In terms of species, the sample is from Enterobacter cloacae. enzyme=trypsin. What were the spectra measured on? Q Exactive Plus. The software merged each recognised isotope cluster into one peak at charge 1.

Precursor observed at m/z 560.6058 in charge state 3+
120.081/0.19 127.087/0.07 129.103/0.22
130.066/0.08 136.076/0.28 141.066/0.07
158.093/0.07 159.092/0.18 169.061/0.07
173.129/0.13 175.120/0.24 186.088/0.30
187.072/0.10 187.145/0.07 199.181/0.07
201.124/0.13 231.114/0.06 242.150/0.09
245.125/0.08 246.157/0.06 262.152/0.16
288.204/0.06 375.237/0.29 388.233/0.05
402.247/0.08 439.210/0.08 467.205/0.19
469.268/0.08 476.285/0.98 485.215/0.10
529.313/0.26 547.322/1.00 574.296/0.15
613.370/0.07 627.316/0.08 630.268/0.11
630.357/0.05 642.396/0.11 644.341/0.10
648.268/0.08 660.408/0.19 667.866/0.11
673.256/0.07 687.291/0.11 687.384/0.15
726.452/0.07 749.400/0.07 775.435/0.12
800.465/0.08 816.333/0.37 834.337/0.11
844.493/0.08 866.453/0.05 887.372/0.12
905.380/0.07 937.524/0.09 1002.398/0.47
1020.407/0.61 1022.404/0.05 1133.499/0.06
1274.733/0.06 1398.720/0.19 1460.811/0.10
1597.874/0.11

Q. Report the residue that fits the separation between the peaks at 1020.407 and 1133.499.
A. The step is 113.092; leucine or isoleucine (L/I) has residue mass 113.084 and matches it.

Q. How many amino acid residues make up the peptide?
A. A total of 15 residues.

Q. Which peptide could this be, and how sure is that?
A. {"EFAHYGEADLATLSR": "confident"}

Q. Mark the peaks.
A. 120.081 -> Imm-F | 136.076 -> Imm-Y | 158.093 -> y1-NH3 | 169.061 -> int GE-H2O | 173.129 -> int LS-CO | 175.120 -> y1 | 187.072 -> int GE | 201.124 -> int LS | 245.125 -> y2-NH3 | 262.152 -> y2 | 375.237 -> y3 | 467.205 -> b4-H2O | 476.285 -> y4 | 485.215 -> b4 | 529.313 -> y5-H2O | 547.322 -> y5 | 630.268 -> b5-H2O | 642.396 -> y6-H2O | 660.408 -> y6 | 687.291 -> b6-H2O | 775.435 -> y7 | 816.333 -> b7-H2O | 834.337 -> b7 | 887.372 -> b8-H2O | 905.380 -> b8 | 1002.398 -> b9-H2O | 1020.407 -> b9 | 1133.499 -> b10